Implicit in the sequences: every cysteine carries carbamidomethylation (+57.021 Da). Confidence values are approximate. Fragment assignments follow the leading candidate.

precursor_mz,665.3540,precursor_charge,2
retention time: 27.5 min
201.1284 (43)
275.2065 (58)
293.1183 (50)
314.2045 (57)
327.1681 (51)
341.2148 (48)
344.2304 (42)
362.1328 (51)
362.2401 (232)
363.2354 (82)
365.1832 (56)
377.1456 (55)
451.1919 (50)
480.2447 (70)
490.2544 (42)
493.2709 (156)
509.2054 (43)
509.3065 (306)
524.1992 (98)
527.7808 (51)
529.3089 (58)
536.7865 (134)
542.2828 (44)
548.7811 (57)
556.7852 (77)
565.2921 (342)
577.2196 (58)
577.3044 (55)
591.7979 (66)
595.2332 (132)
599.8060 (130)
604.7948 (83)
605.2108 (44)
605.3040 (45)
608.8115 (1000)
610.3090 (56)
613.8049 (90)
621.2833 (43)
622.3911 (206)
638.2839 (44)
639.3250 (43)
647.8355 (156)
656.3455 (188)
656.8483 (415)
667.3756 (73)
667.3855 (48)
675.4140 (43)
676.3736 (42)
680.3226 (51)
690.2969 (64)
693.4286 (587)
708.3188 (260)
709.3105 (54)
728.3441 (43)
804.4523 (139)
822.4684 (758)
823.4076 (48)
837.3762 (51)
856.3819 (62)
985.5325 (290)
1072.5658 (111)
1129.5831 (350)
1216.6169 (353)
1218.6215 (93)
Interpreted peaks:
m/z 275.2065: y2
m/z 362.2401: y3
m/z 509.3065: y4
m/z 622.3911: y5
m/z 693.4286: y6
m/z 822.4684: y7
m/z 985.5325: y8
m/z 493.2709: y8++
m/z 1072.5658: y9
m/z 536.7865: y9++
m/z 1129.5831: y10
m/z 565.2921: y10++
m/z 1216.6169: y11
m/z 608.8115: y11++
m/z 708.3188: b7
m/z 344.2304: y3-H2O
m/z 675.4140: y6-H2O
m/z 804.4523: y7-H2O
m/z 527.7808: y9-H2O++
m/z 556.7852: y10-NH3++
m/z 599.8060: y11-H2O++
m/z 327.1681: b4-H2O
m/z 680.3226: a7
m/z 656.3455: parent-H2O++
Call: LSGSYEALFSKK 99%
Modified residues: none
Share of listed intensity explained: 68%
Bond coverage: 10 of 11
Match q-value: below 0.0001
Precursor neutral mass: 1328.693 Da

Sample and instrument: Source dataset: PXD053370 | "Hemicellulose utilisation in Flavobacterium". The biological material was derived from Flavobacterium sp. F52. The protein sample was treated with trypsin for digestion. These spectra were measured on Orbitrap Fusion.